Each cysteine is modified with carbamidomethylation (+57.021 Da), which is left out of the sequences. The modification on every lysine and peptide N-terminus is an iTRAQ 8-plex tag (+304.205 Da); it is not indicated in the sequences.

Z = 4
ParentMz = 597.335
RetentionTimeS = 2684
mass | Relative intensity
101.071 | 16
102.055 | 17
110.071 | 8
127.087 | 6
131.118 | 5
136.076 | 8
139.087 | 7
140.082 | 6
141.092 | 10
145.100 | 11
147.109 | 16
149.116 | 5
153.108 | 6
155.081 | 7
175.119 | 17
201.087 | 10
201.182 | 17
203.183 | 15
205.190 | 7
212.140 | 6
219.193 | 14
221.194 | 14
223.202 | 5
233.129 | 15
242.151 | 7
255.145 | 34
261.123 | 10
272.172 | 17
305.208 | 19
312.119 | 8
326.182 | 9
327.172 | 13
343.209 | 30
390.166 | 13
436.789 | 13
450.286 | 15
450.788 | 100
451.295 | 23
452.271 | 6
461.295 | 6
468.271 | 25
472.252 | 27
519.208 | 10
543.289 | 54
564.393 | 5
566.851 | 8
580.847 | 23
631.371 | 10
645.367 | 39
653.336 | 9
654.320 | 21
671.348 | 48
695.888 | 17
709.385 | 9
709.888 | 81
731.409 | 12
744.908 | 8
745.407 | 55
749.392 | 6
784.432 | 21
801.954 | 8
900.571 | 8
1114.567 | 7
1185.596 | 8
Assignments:
101.071 Imm-Q
102.055 Imm-E
136.076 Imm-Y
175.119 y1
201.087 internal-EA
233.129 internal-PY-CO
242.151 internal-LQ
255.145 y2-NH3
261.123 internal-PY
272.172 y2
326.182 y3-NH3
327.172 y6-H2O 2+
343.209 y3
390.166 internal-PYE
450.788 b2 2+
468.271 b1
472.252 y4
519.208 internal-PYEE
543.289 y5
580.847 b4 2+
645.367 b5 2+
653.336 y6-H2O
654.320 y6-NH3
671.348 y6
709.888 b6 2+
745.407 b7 2+
784.432 y7
801.954 b8 2+
900.571 b2
Top candidate: YKPYEEALLQAEAPR [0.99]
Mods: only the fixed ones
Formula: C95[13C]14H172N26[15N]2O31
Monoisotopic mass: 2385.3154 Da
Share of listed intensity explained: 68%
Backbone bonds with an ion: 13 of 14
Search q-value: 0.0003
Protein's organism: Capra hircus
Precursor neutral mass: 2385.311 Da
Order taken from the database: P3-Y4

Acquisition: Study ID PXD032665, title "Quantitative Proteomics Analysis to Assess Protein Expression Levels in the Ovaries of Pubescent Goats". The sample analysed here came from Capra hircus. Enzyme: trypsin. The mass spectrometer used for acquisition was Q Exactive HF.